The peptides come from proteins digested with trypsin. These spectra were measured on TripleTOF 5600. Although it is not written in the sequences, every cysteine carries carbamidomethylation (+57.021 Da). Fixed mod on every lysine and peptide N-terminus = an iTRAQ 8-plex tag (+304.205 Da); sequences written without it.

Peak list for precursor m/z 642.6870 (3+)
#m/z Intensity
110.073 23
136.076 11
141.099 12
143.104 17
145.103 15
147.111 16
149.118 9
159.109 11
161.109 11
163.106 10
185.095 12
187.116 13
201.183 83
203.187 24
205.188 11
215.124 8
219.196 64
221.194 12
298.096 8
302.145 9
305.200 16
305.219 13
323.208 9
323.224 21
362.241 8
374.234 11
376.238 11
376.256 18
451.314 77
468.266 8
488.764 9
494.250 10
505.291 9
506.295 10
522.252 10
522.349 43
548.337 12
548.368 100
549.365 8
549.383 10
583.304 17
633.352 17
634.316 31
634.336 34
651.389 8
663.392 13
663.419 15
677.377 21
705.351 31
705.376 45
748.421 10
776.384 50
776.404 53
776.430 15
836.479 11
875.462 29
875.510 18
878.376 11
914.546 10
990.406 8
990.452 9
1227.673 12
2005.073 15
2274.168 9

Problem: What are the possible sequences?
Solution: AEEAAVTTSVDPK
Est. probability: 99%

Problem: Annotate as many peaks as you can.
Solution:
b1 376.256
y1 451.314
b2 505.291
y2 548.368
b3 634.336
y3 663.392
a4 677.377
b4 705.376
b5 776.404
b6 875.462

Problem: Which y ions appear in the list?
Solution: y1, y2 and y3.

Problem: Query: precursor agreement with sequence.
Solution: -9.1 ppm, based on a calculated m/z of 642.6928.

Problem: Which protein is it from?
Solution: Small ribosomal subunit protein cS22 (Ahy_A08g040312, A0A445BZI1), residues 56 to 68 (shared; other genes: 1).

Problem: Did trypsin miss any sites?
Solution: No missed sites.